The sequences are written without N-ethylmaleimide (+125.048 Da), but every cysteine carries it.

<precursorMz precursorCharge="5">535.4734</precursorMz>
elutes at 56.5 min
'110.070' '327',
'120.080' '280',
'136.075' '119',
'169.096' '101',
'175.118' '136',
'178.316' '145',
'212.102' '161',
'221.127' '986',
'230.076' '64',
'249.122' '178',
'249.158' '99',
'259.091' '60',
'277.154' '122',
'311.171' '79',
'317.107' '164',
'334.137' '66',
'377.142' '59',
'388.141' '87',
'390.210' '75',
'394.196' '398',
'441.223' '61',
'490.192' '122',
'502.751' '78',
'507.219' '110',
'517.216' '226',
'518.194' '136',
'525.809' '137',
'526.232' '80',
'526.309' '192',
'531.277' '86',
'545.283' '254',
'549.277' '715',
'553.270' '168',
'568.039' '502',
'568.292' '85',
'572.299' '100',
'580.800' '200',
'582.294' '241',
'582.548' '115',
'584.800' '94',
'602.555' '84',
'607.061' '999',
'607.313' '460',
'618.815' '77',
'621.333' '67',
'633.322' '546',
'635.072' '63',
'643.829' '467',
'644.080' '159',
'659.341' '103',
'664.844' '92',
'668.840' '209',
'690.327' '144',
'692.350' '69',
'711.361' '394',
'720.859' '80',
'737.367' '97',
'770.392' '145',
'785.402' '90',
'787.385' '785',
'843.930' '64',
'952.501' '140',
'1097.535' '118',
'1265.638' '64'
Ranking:
  TFVGHGVNQLFHAPAPNVPHYAGSR [99%]
Molecular formula: C122H177N37O32; Mass error: -2.0 ppm; Matched intensity: 52%; Bond coverage: 14 of 24
Matched peaks:
110.070 → immonium H
120.080 → immonium F
136.075 → immonium Y
169.096 → int(AP)
175.118 → y(1)
212.102 → int(PN)
221.127 → a(2)
249.122 → b(2)
311.171 → int(PNV)
390.210 → y(4)
394.196 → y(7) 2+
441.223 → int(FVGH)
545.283 → int(PNVPH)
549.277 → y(10) 2+
553.270 → y(5)
584.800 → y(11) 2+
633.322 → y(12) 2+
659.341 → y(18) 3+
668.840 → y(13) 2+
690.327 → y(6)
692.350 → y(19) 3+
711.361 → y(20) 3+
737.367 → y(14) 2+
787.385 → y(7)
1097.535 → y(10)
1265.638 → y(12)

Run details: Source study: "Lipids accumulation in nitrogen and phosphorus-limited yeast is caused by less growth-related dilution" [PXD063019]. Species listed for the study: Yarrowia lipolytica and Rhodotorula toruloides. Experimental condition: strain: IFO0880; material: cells; method: label-free data-dependent acquisition, Orbitrap Fusion Lumos. Peptides were generated by digestion with trypsin. Note that fragmentation was by HCD.